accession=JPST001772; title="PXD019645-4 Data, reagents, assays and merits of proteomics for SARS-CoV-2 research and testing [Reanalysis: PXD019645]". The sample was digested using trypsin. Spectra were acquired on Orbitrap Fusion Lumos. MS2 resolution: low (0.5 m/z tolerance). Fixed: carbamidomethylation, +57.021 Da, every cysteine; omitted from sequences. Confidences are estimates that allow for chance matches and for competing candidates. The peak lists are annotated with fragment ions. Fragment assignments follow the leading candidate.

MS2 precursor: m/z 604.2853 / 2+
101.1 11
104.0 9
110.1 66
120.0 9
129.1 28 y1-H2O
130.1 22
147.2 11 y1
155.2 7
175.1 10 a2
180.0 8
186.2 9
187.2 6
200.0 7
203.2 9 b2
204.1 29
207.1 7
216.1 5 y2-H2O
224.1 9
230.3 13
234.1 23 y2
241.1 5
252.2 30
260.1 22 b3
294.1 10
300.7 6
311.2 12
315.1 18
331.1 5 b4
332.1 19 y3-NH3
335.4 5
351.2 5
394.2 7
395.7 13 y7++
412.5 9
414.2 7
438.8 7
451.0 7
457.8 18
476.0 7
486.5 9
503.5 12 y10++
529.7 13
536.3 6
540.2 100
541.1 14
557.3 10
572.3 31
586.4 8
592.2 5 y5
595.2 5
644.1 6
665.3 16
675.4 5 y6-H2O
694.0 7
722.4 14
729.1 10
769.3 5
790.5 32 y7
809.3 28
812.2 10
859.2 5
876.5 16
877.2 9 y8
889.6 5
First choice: MAGASPTKDDSK [very strong]
Mods: none; Elemental formula: C48H82N14O20S; Calculated mass: 1206.5551 Da; Error: +0.8 ppm; Measured neutral mass: 1206.556 Da